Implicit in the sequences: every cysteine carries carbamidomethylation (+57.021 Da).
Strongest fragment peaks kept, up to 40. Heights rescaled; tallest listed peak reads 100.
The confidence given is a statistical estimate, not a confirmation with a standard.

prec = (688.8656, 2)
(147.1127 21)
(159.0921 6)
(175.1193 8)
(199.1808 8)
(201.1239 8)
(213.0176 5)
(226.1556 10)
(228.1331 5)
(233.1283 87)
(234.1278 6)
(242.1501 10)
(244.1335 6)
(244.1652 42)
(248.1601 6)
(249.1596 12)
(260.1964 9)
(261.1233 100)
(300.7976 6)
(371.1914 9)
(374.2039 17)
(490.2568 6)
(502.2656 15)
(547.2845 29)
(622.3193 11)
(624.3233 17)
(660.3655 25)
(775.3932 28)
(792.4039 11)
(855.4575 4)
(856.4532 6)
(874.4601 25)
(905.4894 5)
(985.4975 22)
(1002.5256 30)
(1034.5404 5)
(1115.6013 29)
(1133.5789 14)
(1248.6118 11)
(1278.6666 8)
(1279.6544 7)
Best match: KDVEINGVFMPK
Est. probability: 99%
Also possible: none
Intensity explained: 35%
Cleavages seen: 9 of 11
Neutral mass: 1375.717 Da
Ion assignments:
  147.1127 y1
  226.1556 y2-H2O
  244.1335 b2
  244.1652 y2
  775.3932 y7-NH3
  792.4039 y7
  855.4575 b8
  905.4894 y8
  985.4975 b9-NH3
  1002.5256 b9
  1034.5404 y9
  1115.6013 y10-H2O
  1133.5789 b10
  1248.6118 y11
Probable co-eluting peptide: PYIQVDIGGGQTK [z=2] - y2 248.1601, b2 261.1233, b4 502.2656, y6 547.2845, y7 660.3655, y9 874.4601, y12 1278.6666

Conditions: Material from Rattus norvegicus was analysed. Experimental condition: strain: Sprague-Dawley; material: liver; treatment: none (standard diet alone); dose: 0 mg/kg body weight; medium: standard diet; time: 12 weeks. enzyme=trypsin. Note that the data were acquired on Q Exactive with HCD fragmentation.